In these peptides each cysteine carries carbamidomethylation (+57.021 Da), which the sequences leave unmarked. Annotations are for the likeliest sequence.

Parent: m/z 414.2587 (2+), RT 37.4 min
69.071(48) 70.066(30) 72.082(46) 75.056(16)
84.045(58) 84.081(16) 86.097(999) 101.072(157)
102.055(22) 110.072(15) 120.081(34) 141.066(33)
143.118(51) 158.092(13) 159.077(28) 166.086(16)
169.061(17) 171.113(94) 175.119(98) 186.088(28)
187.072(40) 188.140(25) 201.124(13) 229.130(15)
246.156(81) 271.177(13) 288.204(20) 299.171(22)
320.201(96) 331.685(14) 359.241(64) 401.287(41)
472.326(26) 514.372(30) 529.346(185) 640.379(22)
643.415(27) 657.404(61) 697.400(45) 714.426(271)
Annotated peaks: 175.119 y1 +R, 246.156 y2 +A, 359.241 y3 +L, 472.326 y4 +L, 529.346 y5 +G, 657.404 y6 +Q, 714.426 y7 +G, 171.113 b2 +IG, 299.171 b3 +Q, 158.092 y1-NH3, 229.130 y2-NH3, 640.379 y6-NH3, 697.400 y7-NH3, 143.118 a2, 271.177 a3, 186.088 internal-GQ, 84.045 immonium Q-NH3, 86.097 immonium L/I, 101.072 immonium Q
Suggested sequence: IGQGLLAR
ID confidence: confident, 99%
Modifications: none; Chemical formula: C36H66N12O10; Theoretical neutral mass: 826.5025 Da; Share of listed intensity explained: 79%; Bonds covered: 7 of 7; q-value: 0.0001; Source protein: 3-dehydroquinate synthase (aroB, A1B1J4); Protein positions: 19-26; Protein's organism: Paracoccus denitrificans

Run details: The sample originates from Paracoccus denitrificans PD1222. Sample details: strain: PD1222; material: cells; time: mid-exponential phase; extract: SDS lysate, tryptic peptides (SP3). Digestion was done with trypsin. Mass spectrometer used: Q Exactive.